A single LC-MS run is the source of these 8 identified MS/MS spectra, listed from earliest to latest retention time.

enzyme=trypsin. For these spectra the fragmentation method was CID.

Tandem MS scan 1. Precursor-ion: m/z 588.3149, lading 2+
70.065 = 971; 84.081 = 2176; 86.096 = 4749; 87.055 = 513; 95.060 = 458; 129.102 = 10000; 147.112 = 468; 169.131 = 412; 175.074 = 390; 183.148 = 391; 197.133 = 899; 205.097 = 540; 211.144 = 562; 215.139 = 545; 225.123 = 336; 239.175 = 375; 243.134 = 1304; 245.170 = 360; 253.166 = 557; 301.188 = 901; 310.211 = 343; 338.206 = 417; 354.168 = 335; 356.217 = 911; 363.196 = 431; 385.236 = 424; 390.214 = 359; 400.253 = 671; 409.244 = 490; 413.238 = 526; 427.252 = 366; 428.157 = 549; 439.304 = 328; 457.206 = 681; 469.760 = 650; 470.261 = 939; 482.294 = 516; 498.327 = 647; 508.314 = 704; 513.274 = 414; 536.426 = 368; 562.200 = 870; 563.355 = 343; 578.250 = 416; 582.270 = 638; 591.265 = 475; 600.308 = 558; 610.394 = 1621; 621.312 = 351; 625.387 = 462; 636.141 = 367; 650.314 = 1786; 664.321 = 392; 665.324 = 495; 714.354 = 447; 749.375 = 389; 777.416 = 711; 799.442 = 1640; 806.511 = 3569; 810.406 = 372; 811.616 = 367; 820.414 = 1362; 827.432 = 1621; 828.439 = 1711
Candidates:
#1 EILAVEASTSR 98%
Bond coverage: 5 of 10
Fragment ions:
- 363.20: y3 +TSR
- 650.31: y6 +EAS
- 749.38: y7 +V
- 820.41: y8 +A
- 243.13: b2 +EI
- 356.22: b3 +L
- 427.25: b4 +A
- 225.12: b2-H2O
- 338.21: b3-H2O
- 409.24: b4-H2O
- 508.31: b5-H2O
- 215.14: a2
- 413.24: internal-LAVE
- 86.10: imm. L/I
Looks chimeric with: LRNESNLKPVPIVGPK/3 at m/z 587.68, with y1 147.11, y3 301.19, y4 400.25, b4 513.27, b5 600.31, y6 610.39, b6 714.35, y8 806.51, b7 827.43

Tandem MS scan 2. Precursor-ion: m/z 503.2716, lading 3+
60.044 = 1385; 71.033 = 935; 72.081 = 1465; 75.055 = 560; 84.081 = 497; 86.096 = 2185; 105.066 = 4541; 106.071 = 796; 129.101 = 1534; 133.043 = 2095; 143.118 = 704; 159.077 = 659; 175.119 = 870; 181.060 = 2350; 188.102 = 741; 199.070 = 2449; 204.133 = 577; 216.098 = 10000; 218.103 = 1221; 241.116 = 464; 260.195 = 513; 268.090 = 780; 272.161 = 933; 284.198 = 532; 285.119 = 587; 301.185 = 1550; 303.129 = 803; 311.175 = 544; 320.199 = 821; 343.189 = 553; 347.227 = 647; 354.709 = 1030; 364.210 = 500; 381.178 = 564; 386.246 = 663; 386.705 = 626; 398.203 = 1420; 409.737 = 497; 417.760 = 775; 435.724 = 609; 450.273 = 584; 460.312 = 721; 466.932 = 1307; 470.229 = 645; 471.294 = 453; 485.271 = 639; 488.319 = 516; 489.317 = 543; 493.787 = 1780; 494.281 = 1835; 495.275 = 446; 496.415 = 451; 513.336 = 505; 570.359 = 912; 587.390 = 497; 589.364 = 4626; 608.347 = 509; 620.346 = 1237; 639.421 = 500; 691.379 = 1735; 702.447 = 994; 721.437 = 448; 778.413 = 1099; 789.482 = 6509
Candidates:
#1 KLASLGC(+57.02)SAC(+57.02)LSLK 90%
Bond coverage: 8 of 13
Fragment ions:
- 260.20: y2 +LK
- 347.23: y3 +S
- 460.31: y4 +L
- 620.35: y5 +C(+57.02)
- 691.38: y6 +A
- 778.41: y7 +S
- 513.34: b5
- 570.36: b6 +G
- 129.10: y1-H2O
- 435.72: b9-H2O^2+
- 60.04: imm. S
- 84.08: imm. K-NH3
- 86.10: imm. L/I
- 133.04: imm. C(cam)
Looks chimeric with: GLILHGLPGK/2 at m/z 502.82, with y2 204.13, b3 284.20, y3 301.19, y5 471.29, y6 608.35, y7 721.44

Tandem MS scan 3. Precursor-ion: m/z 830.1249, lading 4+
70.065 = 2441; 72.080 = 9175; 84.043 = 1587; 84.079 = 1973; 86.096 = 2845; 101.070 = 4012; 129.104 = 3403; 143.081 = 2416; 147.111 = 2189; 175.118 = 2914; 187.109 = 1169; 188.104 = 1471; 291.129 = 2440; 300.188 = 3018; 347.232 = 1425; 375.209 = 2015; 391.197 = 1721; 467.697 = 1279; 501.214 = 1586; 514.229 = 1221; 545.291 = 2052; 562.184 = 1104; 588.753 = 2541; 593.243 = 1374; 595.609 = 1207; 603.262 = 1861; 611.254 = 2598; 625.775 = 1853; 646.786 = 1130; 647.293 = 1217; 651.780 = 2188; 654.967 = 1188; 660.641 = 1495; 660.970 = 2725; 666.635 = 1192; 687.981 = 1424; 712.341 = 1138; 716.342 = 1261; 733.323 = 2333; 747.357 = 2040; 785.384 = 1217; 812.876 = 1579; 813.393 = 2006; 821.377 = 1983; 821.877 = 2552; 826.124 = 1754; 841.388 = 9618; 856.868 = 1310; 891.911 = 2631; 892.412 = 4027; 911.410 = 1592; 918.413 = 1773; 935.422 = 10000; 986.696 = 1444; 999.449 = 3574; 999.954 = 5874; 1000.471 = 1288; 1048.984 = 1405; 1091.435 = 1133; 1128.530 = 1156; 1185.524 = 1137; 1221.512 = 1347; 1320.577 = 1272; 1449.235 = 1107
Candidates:
#1 SKDLTDC(+57.02)QDSAVQSTGMAYIRPC(+57.02)PTC(+57.02)PMK 90%
Bond coverage: 12 of 28
Fragment ions:
- 147.11: y1 +K
- 375.21: y3 +PM
- 188.10: y3^2+
- 733.32: y6 +PTC(+57.02)
- 747.36: y12^2+
- 812.88: y13^2+ +M
- 841.39: y14^2+ +G
- 891.91: y15^2+ +T
- 935.42: y16^2+ +S
- 999.45: y17^2+ +Q
- 666.64: y17^3+
- 1048.98: y18^2+ +V
- 1185.52: y21^2+ +DSA
- 545.29: b5
- 1221.51: b11
- 611.25: b11^2+
- 1320.58: b12 +V
- 1128.53: y9-H2O
- 651.78: b12-H2O^2+
- 70.07: imm. P
- 72.08: imm. V
- 84.04: imm. Q-NH3
- 86.10: imm. L/I
- 101.07: imm. Q
- 892.41: y15^2+ iso1
- 999.95: y17^2+ iso1

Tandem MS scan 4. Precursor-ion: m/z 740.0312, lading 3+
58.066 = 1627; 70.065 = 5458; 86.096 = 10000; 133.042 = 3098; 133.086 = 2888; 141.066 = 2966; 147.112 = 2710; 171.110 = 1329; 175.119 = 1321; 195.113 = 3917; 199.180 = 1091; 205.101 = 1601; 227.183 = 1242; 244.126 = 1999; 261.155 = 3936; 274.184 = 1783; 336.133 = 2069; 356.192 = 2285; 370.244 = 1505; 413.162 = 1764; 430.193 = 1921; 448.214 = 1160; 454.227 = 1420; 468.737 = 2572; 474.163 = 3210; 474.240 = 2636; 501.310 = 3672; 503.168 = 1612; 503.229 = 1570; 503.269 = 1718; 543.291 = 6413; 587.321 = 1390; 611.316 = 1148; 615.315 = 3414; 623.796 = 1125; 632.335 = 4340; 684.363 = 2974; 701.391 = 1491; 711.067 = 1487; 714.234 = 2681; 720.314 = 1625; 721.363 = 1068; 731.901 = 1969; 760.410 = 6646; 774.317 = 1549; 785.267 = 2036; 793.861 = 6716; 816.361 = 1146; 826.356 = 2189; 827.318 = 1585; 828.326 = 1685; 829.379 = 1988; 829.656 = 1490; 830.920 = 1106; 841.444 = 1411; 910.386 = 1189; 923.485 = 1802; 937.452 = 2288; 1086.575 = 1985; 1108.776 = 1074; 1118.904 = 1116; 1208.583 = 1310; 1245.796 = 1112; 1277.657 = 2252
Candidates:
#1 IGNIYAPEDC(+57.02)PDLC(+57.02)VNIVR 90%
Bond coverage: 8 of 18
Fragment ions:
- 175.12: y1 +R
- 274.18: y2 +V
- 501.31: y4 +NI
- 760.41: y6 +C(+57.02)V
- 543.29: y9^2+ +PDL
- 793.86: y13^2+
- 829.38: y14^2+ +A
- 171.11: b2 +IG
- 632.34: b6
- 370.24: y3-NH3
- 615.32: b6-NH3
- 413.16: internal-APED
- 448.21: internal-GNIY
- 714.23: internal-PEDC(+57.02)PD
- 70.07: imm. P
- 86.10: imm. L/I
- 133.04: imm. C(cam)

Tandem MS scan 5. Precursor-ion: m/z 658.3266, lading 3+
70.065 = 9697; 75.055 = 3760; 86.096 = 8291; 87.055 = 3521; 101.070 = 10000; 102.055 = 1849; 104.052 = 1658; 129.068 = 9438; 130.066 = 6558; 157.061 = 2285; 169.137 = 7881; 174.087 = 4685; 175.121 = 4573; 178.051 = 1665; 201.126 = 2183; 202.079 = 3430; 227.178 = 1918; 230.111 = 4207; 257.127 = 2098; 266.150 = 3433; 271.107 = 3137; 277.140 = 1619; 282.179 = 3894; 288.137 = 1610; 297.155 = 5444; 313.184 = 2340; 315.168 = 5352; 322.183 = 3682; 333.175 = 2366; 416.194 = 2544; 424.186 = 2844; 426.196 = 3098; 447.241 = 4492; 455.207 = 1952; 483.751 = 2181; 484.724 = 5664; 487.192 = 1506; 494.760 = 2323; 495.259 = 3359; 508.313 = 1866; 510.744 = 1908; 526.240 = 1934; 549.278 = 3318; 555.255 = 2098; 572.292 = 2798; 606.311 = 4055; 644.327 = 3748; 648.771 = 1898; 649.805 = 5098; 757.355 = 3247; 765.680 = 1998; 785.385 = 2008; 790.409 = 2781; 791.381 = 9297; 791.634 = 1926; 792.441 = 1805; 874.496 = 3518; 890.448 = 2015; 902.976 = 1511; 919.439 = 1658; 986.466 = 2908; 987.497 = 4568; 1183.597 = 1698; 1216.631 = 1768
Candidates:
#1 NSIAGQWTQPVWMGELR 90%
Bond coverage: 7 of 16
Fragment ions:
- 175.12: y1 +R
- 791.38: y6
- 890.45: y7 +V
- 987.50: y8 +P
- 1216.63: y10 +TQ
- 202.08: b2 +NS
- 315.17: b3 +I
- 757.36: b7
- 986.47: b9 +TQ
- 549.28: y9-H2O^2+
- 785.39: y13-H2O^2+
- 297.16: b3-H2O
- 426.20: b5-NH3
- 87.06: a1
- 174.09: a2
- 70.07: imm. P
- 86.10: imm. L/I
- 101.07: imm. Q
- 102.06: imm. E
- 104.05: imm. M

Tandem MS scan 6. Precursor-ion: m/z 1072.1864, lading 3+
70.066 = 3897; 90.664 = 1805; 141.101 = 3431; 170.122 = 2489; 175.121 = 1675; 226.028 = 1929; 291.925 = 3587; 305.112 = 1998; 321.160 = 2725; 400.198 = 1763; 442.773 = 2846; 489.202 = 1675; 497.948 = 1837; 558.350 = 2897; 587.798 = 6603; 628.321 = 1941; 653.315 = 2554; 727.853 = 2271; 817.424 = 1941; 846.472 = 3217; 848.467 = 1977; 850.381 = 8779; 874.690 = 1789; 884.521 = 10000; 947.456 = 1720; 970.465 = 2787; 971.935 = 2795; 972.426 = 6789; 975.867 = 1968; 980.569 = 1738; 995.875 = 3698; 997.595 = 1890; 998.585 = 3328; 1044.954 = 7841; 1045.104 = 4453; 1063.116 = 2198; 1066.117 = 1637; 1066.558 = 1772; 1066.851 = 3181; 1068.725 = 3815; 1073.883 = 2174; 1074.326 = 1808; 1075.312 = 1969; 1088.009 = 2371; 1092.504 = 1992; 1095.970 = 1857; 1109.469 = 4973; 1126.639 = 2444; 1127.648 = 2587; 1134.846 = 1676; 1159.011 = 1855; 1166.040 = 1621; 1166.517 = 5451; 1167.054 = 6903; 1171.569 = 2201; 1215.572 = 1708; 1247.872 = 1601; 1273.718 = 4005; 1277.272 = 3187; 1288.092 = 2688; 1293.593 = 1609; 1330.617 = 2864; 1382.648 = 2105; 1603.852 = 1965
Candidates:
#1 GVDKDLFVHYMFMDNEFELPTGAGLQLK 90%
Bond coverage: 9 of 27
Fragment ions:
- 558.35: y5
- 884.52: y9
- 997.60: y10 +L
- 1126.64: y11 +E
- 1273.72: y12 +F
- 628.32: b6
- 587.80: b10^2+
- 653.32: b11^2+ +M
- 1044.95: b17^2+
- 1109.47: b18^2+ +E
- 1166.04: b19^2+ +L
- 1293.59: b22^2+ +PTG
- 980.57: y10-NH3
- 400.20: internal-VHY
- 70.07: imm. P
- 1127.65: y11 iso1

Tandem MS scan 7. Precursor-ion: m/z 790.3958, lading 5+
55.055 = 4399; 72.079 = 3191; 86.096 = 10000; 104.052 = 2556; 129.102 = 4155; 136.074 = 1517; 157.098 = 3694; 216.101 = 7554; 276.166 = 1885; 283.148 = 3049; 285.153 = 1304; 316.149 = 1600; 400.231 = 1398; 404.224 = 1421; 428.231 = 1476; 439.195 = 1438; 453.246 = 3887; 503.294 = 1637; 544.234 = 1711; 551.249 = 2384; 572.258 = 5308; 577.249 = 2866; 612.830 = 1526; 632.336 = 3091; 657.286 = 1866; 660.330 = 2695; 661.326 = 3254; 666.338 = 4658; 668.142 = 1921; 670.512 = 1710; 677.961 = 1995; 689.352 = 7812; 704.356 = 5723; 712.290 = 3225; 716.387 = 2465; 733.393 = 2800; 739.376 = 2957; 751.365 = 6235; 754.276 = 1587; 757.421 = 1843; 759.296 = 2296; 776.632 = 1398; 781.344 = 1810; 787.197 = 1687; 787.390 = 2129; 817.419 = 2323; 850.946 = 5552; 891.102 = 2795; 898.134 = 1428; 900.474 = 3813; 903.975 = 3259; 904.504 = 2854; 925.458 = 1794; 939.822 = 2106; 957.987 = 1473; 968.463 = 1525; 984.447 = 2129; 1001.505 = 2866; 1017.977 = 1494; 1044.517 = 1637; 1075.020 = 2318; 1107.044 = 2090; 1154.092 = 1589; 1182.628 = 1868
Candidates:
#1 SDLKPSLYVHTVATMGVNTEYFQHAVEIQGEVQTR 90%
Bond coverage: 10 of 34
Fragment ions:
- 276.17: y2 +TR
- 404.22: y3 +Q
- 503.29: y4 +V
- 632.34: y5 +E
- 689.35: y6 +G
- 817.42: y7 +Q
- 1075.02: y18^2+
- 316.15: b3 +SDL
- 850.95: b16^2+
- 900.47: b17^2+ +V
- 1154.09: b21^2+
- 1044.52: b28^3+
- 739.38: y13-NH3^2+
- 439.20: internal-YFQ
- 72.08: imm. V
- 86.10: imm. L/I
- 104.05: imm. M
- 136.07: imm. Y

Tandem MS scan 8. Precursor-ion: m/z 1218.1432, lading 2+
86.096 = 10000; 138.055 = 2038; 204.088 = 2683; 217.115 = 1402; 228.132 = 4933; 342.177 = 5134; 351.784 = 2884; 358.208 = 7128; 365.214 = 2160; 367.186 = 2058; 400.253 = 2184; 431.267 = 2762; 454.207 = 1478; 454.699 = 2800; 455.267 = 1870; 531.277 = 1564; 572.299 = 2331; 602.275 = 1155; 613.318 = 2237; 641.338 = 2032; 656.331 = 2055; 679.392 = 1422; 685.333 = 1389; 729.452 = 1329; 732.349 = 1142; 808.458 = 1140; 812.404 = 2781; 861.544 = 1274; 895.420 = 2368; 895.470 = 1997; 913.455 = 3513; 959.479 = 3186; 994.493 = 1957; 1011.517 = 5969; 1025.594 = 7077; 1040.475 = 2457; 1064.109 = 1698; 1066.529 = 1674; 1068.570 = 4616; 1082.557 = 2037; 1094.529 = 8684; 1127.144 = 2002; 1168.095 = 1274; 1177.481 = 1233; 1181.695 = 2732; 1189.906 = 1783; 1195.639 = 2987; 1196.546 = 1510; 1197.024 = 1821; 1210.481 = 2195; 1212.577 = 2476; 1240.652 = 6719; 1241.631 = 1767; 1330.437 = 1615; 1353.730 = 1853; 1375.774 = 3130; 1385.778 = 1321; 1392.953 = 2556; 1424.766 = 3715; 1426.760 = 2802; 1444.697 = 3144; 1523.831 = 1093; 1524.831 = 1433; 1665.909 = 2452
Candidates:
#1 NLNIWEAAVALPLAFHSVMPNK 99%
Bond coverage: 12 of 21
Fragment ions:
- 358.21: y3 +PNK
- 812.40: y7
- 959.48: y8 +F
- 1240.65: y11 +PLA
- 1353.73: y12 +L
- 1424.77: y13 +A
- 1523.83: y14 +V
- 1665.91: y16 +AA
- 228.13: b2 +NL
- 342.18: b3 +N
- 455.27: b4 +I
- 641.34: b5 +W
- 1011.52: b9
- 1082.56: b10 +A
- 1195.64: b11 +L
- 895.42: b8-NH3
- 994.49: b9-NH3
- 86.10: imm. L/I
- 1524.83: y14 iso1